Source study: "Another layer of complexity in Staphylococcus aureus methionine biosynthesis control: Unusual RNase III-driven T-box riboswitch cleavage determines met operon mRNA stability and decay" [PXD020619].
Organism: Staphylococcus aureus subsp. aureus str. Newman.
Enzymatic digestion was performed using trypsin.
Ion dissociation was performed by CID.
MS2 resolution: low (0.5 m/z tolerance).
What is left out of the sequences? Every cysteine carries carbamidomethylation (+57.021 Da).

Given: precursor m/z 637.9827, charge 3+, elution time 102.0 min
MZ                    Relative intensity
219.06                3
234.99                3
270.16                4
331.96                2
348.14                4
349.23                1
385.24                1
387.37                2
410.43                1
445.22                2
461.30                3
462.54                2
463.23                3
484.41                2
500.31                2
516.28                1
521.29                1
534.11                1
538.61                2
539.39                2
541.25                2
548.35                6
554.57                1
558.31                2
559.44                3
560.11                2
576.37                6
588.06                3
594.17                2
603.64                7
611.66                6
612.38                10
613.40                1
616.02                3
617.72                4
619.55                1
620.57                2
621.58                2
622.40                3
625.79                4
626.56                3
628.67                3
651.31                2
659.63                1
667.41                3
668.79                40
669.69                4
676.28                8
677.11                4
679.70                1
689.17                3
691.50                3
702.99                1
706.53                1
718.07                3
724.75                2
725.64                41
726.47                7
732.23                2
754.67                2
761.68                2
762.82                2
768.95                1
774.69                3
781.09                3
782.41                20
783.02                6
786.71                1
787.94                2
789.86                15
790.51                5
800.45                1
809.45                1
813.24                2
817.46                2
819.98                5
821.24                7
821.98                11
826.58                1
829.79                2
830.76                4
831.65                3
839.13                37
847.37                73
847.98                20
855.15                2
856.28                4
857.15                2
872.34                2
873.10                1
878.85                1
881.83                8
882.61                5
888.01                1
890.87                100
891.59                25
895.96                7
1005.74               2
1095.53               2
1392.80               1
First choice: MSDEILQQFEAVK[+8.0142]DDK[+8.0142]
P(correct): 0.99
Runners-up: none close
Modifications: a heavy SILAC label on K13 and a heavy SILAC label on K16
Monoisotopic mass: 1910.9266 Da
Error: -0.2 ppm
Matched intensity: 49%
From protein: 5-methyltetrahydrofolate-homocysteine methyltransferase (metH, A0A0H3KAS5)
Protein's organism: Staphylococcus aureus
Precursor neutral mass: 1910.926 Da
Residues whose order the peaks leave open: Q8-E10, A11-D14, D15-K16
Fragment annotation: y2 (270.16); y6 (691.50); y10++ (612.38); y11++ (668.79); y12++ (725.64); y13++ (789.86); y14++ (847.37); y15++ (890.87); b2 (219.06); b4 (463.23); b5 (576.37); b6 (689.17); b7 (817.46); b14++ (821.98); b4-H2O (445.22); b5-H2O (558.31)